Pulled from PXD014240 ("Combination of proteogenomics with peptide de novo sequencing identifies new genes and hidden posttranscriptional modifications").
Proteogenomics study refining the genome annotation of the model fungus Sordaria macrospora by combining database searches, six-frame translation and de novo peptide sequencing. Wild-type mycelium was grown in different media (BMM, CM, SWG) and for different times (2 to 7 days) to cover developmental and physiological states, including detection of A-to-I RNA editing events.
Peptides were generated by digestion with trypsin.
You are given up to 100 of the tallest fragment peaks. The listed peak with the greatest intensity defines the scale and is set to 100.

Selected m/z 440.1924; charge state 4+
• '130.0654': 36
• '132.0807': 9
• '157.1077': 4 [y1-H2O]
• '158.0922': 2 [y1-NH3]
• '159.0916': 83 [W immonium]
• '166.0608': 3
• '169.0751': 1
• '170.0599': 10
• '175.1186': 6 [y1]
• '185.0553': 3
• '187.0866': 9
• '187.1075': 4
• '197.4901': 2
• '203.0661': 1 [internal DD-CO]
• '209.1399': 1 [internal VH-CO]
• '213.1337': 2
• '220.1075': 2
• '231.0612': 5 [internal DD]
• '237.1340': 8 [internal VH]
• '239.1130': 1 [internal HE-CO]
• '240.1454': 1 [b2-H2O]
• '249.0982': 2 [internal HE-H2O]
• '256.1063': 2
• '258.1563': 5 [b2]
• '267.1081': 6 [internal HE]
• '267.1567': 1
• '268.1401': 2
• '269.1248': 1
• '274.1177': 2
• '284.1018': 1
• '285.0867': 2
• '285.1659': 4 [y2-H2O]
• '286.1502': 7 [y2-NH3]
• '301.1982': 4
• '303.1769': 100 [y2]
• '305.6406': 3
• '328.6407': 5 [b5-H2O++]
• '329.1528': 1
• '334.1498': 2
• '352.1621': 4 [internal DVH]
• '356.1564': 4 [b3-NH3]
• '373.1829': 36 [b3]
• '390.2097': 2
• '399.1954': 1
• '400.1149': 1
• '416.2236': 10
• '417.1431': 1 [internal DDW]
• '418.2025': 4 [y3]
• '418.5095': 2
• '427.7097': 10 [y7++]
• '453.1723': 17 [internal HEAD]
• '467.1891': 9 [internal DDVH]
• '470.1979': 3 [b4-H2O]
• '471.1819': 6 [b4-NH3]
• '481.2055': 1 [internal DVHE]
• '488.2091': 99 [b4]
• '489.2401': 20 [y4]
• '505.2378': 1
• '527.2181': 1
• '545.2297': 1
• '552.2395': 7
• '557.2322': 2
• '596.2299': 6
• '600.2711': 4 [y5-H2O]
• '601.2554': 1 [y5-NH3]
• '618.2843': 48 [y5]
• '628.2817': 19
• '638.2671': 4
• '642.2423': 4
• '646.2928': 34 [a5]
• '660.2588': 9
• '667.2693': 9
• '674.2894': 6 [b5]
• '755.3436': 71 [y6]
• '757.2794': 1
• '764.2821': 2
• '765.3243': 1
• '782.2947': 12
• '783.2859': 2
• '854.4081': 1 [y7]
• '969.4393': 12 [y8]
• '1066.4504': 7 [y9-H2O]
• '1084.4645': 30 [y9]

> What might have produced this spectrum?
1) RTDDWDDVHEADQR | very high

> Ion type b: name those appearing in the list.
b2, b3, b4 and b5.

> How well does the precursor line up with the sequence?
Against the calculated m/z of 440.1923, the error is +0.2 ppm.